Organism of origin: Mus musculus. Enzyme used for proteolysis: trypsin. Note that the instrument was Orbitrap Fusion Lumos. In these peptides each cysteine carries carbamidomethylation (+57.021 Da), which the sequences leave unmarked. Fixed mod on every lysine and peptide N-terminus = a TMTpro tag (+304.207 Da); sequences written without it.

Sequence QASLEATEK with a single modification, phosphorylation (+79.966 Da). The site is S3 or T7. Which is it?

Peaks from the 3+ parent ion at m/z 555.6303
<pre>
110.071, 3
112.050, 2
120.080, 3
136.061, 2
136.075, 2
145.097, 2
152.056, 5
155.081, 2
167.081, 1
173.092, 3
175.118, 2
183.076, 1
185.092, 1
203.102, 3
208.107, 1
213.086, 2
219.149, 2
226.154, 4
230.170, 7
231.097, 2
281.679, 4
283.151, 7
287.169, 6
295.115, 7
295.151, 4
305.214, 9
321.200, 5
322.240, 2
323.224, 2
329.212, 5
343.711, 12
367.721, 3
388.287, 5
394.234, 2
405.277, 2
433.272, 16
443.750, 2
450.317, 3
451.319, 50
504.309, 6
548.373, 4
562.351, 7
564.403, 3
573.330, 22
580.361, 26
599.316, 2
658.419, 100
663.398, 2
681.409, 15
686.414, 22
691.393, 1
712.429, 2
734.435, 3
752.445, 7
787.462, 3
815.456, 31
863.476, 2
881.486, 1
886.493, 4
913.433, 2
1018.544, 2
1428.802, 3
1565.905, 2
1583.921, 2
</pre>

Modification at S3 explains y3 at 681.409, y4 at 752.445 and b5 at 913.433; modification at T7 does not. Site = S3; peptide = QAS(+79.97)LEATEK.

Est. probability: 99%
Fragment matches: 451.32 y1, 815.46 b5-H3PO4, 580.36 y2, 686.41 b4-H3PO4, 573.33 b3-H3PO4, 433.27 b1, 681.41 y3, 305.21 tag ion, 752.45 y4, 562.35 y2-H2O, 504.31 b2, 886.49 b6-H3PO4, 281.68 y2-H2O^2, 734.44 y4-H2O, 203.10 TE-CO internal, 173.09 AT internal, 367.72 y4-H2O^2, 405.28 a1, 155.08 AT-H2O internal, 231.10 TE internal, 213.09 TE-H2O internal, 145.10 AT-CO internal, 913.43 b5, 863.48 y5-H2O, 663.40 y3-H2O, 881.49 y5